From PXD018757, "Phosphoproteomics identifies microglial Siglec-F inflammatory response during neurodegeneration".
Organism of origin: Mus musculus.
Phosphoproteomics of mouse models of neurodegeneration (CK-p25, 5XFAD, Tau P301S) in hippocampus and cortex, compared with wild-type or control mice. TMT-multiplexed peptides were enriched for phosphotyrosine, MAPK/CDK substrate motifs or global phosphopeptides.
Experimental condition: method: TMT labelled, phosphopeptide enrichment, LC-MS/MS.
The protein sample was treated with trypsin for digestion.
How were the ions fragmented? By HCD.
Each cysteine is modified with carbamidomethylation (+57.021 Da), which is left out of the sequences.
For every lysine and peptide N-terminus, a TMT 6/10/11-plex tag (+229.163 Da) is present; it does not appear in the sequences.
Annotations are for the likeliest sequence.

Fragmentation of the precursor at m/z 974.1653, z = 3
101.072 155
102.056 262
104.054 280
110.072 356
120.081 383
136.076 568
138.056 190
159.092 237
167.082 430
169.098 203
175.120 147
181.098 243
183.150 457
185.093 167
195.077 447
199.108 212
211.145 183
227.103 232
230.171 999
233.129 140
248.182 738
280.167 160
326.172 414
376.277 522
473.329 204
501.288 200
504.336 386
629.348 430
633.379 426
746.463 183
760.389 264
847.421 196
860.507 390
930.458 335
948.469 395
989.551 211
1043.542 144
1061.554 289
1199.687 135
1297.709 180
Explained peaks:
376.277,y1 +K
504.336,y2 +Q
633.379,y3 +E
746.463,y4 +L
860.507,y5 +N
989.551,y6 +E
1199.687,y8 +PL
501.288,b3 +AAE
629.348,b4 +Q
760.389,b5 +M
847.421,b6 +S
948.469,b7 +T
1061.554,b8 +L
1043.542,b8-H2O
326.172,internal PID
101.072,immonium Q
102.056,immonium E
104.054,immonium M
230.171,tag ion
Best hit: AAEQMSTLPIDAPS(ph)PLENLEQK, 0.99
Modifications: phosphorylation on S14
Formula: C118[13C]8H209N28[15N]2O44PS
Theoretical neutral mass: 2919.4706 Da
Error: +1.2 ppm
Explained intensity: 50%
Backbone bonds with an ion: 13 of 21
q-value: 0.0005
From protein: Microtubule-associated protein 4 (Map4, P27546)
Protein's organism: Mus musculus